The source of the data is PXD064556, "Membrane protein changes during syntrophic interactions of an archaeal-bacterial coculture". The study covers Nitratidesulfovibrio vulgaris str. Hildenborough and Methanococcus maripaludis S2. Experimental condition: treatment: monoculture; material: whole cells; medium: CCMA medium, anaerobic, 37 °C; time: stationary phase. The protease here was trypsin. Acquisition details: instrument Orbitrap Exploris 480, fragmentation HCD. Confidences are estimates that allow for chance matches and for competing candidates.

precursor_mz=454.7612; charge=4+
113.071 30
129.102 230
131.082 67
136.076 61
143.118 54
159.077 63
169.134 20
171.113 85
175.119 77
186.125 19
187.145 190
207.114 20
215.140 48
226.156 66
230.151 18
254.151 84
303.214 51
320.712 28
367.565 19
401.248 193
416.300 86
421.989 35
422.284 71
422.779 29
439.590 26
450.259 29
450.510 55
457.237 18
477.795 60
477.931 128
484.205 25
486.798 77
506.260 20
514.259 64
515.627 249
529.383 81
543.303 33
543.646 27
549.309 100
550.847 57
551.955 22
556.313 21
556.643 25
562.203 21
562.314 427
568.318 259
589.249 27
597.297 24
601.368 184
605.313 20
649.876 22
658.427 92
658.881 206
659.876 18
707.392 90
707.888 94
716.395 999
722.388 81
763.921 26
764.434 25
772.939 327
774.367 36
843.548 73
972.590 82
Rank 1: LGTIDDTKEGKEILKR, probability 99%
Calculated mass: 1815.0102 Da | Mass error: +3.0 ppm | Intensity explained: 74% | Backbone bonds with an ion: 14 of 15 | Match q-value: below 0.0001 | From protein: Conserved hypothetical archaeal protein (MMP0059, Q6M158) | Residues: 94-109
Fragment matches:
113.071 30 unassigned
129.102 230 unassigned
131.082 67 int(GT-CO)
136.076 61 unassigned
143.118 54 a2+
159.077 63 int(GT)
169.134 20 unassigned
171.113 85 b2+
175.119 77 y1+
186.125 19 int(GK)
187.145 190 int(TI-CO)
207.114 20 unassigned
215.140 48 int(TI)
226.156 66 unassigned
230.151 18 int(TK)
254.151 84 b3-H2O+
303.214 51 y2+
320.712 28 y5-H2O++
367.565 19 y9+++
401.248 193 y10+++
416.300 86 y3+
421.989 35 unassigned
422.284 71 unassigned
422.779 29 unassigned
439.590 26 y11+++
450.259 29 precursor-H2O++++
450.510 55 precursor-H2O++++ isotope
457.237 18 unassigned
477.795 60 y8-H2O++
477.931 128 y12+++
484.205 25 unassigned
486.798 77 y8++
506.260 20 unassigned
514.259 64 unassigned
515.627 249 y13+++
529.383 81 y4+
543.303 33 unassigned
543.646 27 unassigned
549.309 100 y14+++
550.847 57 y9++
551.955 22 unassigned
556.313 21 unassigned
556.643 25 unassigned
562.203 21 unassigned
562.314 427 unassigned
568.318 259 y15+++
589.249 27 unassigned
597.297 24 unassigned
601.368 184 y10++
605.313 20 unassigned
649.876 22 y11-H2O++
658.427 92 y5+
658.881 206 y11++
659.876 18 unassigned
707.392 90 y12-H2O++
707.888 94 y12-NH3++
716.395 999 y12++
722.388 81 unassigned
763.921 26 unassigned
764.434 25 unassigned
772.939 327 y13++
774.367 36 unassigned
843.548 73 y7+
972.590 82 y8+